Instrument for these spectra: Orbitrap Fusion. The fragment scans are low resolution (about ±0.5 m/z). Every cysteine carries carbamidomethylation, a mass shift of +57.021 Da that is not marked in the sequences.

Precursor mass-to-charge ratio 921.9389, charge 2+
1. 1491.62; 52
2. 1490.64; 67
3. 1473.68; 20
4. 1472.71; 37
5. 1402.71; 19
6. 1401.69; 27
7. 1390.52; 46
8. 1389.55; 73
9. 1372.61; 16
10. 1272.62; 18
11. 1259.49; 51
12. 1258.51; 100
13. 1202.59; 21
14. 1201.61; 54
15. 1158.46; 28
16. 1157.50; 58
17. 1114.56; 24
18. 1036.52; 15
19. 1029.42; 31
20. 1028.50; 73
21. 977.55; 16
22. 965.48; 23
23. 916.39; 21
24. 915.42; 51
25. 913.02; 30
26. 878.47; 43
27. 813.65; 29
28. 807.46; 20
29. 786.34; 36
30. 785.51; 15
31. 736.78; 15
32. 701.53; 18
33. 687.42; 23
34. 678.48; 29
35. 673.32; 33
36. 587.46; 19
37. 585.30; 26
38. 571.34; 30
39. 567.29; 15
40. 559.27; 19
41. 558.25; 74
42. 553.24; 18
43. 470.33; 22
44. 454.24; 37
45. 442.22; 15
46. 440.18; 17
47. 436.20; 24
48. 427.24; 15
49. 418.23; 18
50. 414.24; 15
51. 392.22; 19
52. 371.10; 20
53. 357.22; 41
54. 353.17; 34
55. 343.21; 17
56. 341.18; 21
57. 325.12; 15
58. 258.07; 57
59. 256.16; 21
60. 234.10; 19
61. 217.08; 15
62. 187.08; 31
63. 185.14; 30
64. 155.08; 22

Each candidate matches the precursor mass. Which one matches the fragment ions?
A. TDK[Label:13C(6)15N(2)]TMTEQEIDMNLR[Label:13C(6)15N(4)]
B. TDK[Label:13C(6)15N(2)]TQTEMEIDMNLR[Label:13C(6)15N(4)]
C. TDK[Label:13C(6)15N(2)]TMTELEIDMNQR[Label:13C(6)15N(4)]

The peptide is TDK[Label:13C(6)15N(2)]TMTELEIDMNQR[Label:13C(6)15N(4)] (C). The matched b and y ions number 11 for A, 7 for B and 16 for C.

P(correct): 0.99
Peak assignments: 185.14 y1 | 217.08 b2 | 325.12 a3 | 353.17 b3 | 427.24 y3 | 436.20 b4-H2O | 454.24 b4 | 558.25 y4 | 559.27 y4 M+1 | 567.29 b5-H2O | 585.30 b5 | 673.32 y5 | 736.78 y12-H2O(2+) | 786.34 y6 | 913.02 parent-H2O(2+) | 915.42 y7 | 916.39 y7 M+1 | 1028.50 y8 | 1029.42 y8 M+1 | 1157.50 y9 | 1158.46 y9 M+1 | 1258.51 y10 | 1259.49 y10 M+1 | 1372.61 y11-NH3 | 1389.55 y11 | 1390.52 y11 M+1 | 1490.64 y12 | 1491.62 y12 M+1